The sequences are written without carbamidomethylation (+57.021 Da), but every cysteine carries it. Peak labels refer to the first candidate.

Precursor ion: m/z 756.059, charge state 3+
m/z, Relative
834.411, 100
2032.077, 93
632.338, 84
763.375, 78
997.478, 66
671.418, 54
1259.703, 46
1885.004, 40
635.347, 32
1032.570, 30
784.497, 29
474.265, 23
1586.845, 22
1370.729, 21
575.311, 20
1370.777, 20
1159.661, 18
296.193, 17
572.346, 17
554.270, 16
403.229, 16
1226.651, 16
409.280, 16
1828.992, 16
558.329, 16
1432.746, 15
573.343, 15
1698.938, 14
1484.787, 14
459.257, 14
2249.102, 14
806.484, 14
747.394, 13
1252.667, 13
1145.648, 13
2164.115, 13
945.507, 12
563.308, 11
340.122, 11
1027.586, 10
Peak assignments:
y_3+	403.229
y_4+	474.265
y_5+	575.311
y_6+	632.338
y_7+	763.375
y_8+	834.411
y_9+	997.478
b_4+	409.280
b_5+	572.346
b_6+	671.418
b_7+	784.497
b_9+	1027.586
b_12+	1432.746
y_10-H2O++	554.270
b_11-NH3+	1252.667
PVVY internal	459.257
PVVYV internal	558.329
Proposed sequence: LPVVYVIENNQYAMGTAVER - firm, 99%
Mods: none; Chemical formula: C101H160N26O31S; Taxon: Caulobacter vibrioides; Measured neutral mass: 2265.155 Da; Residues the ladder does not order: L1-V4, E8-N9, N10-Q11, V18-R20
Likely also present: VMFGEITNPQLATITDLDKR, charge 3, m/z 754.73; its peaks: y_6+ 747.394, y_9+ 1032.570, y_10+ 1145.648, y_15+ 1698.938, y_17+ 1885.004, y_18+ 2032.077

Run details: The sample originates from Caulobacter vibrioides NA1000. Digestion enzyme: trypsin. Data were collected on timsTOF Pro.